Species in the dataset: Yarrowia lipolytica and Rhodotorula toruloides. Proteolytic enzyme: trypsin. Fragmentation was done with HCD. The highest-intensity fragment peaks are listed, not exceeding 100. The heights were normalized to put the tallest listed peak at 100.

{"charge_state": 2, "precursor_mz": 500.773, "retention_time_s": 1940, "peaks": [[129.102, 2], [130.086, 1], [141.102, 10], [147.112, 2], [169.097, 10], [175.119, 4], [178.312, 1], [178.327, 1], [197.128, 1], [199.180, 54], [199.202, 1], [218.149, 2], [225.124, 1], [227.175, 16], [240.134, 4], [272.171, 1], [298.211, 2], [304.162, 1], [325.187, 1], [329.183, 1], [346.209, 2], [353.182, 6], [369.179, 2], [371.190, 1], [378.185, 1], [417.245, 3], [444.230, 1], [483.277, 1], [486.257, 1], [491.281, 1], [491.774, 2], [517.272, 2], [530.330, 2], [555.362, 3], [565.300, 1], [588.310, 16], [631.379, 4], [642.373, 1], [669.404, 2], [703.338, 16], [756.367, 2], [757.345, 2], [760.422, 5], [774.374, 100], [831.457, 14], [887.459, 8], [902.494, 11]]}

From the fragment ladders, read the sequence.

Neutral precursor mass: 999.531 Da, from m/z 500.773 at charge 2+.

Reading from the C-terminal end, the y series starts at water plus a proton (19.018):
y1 175.119: +156.101 = R
y2 304.162: +129.043 = E
y4 517.272: +213.110 = a gap that may be G + R, or N + V (this step gives no order)
y5 588.310: +71.038 = A
y6 703.338: +115.028 = D
y7 774.374: +71.036 = A
y8 887.459: +113.085 = L/I
From: last y ion; to: whole peptide (MH+); difference: 113.08 = L/I

b series, reading in from the N-terminus, initial value a proton (1.007):
b2 227.175: +226.168 = maybe L/I + L/I
b3 298.211: +71.036 = A

Putting the steps together: LLADA[gap 213.110]ER. This is not a full sequence. L is written for L/I.

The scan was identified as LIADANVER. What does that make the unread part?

213.110 = NV (calculated 213.111)
Peptide mass: 999.535 Da (calculated).

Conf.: 0.99
What each peak is: [(175.119, "y1"), (304.162, "y2"), (517.272, "y4"), (588.310, "y5"), (703.338, "y6"), (774.374, "y7"), (887.459, "y8"), (444.230, "y8++"), (227.175, "b2"), (298.211, "b3"), (756.367, "y7-H2O"), (757.345, "y7-NH3"), (199.180, "a2"), (491.774, "precursor-H2O++"), (371.190, "int. IADA")]